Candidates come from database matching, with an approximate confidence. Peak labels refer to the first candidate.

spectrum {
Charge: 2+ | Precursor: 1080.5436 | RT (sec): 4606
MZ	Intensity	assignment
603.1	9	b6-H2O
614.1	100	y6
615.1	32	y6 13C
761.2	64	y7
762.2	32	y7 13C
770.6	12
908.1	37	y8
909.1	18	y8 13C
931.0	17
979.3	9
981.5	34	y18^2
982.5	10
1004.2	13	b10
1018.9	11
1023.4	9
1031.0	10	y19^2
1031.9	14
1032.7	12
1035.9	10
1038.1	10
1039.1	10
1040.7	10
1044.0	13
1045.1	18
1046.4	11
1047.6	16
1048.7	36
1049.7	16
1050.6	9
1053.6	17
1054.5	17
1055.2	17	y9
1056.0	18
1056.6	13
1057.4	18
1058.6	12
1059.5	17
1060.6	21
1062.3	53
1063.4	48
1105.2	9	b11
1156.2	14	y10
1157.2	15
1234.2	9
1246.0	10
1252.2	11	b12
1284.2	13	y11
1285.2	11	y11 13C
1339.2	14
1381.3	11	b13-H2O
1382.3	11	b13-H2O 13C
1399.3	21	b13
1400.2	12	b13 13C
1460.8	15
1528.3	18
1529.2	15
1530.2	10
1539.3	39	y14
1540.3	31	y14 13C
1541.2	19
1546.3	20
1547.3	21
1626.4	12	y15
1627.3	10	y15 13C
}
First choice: VVTFSSPSAQTFFFPVEGGR, high
Mods: none | Formula: C101H146N24O29 | Precursor mass error: +1.8 ppm | Intensity explained: 47% | Backbone bonds with an ion: 10 of 19 | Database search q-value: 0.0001

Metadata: Peptides were generated by digestion with trypsin. Spectra were acquired by CID fragmentation. The fragment scans are low resolution (about ±0.5 m/z).